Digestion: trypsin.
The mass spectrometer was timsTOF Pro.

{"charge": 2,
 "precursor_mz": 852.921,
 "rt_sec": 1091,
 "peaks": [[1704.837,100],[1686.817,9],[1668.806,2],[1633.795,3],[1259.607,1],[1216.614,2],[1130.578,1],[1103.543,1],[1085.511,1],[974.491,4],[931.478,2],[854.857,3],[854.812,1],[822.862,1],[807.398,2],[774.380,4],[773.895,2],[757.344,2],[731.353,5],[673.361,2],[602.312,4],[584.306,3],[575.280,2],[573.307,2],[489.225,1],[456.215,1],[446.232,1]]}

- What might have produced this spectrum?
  {"ASSDKLESIQAENNAK": 0.99}

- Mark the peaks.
  446.232: y4; 575.280: y5 +E; 774.380: y7 +QA; 974.491: y9 +SI; 1103.543: y10 +E; 1216.614: y11 +L; 773.895: y14(2+) +SDK; 1633.795: y15 +S; 489.225: b5; 602.312: b6 +L; 731.353: b7 +E; 931.478: b9 +SI; 1130.578: b11 +QA; 1259.607: b12 +E; 757.344: y7-NH3; 1085.511: y10-H2O; 584.306: b6-H2O; 1704.837: parent

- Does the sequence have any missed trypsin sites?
  Yes, 1: after K5.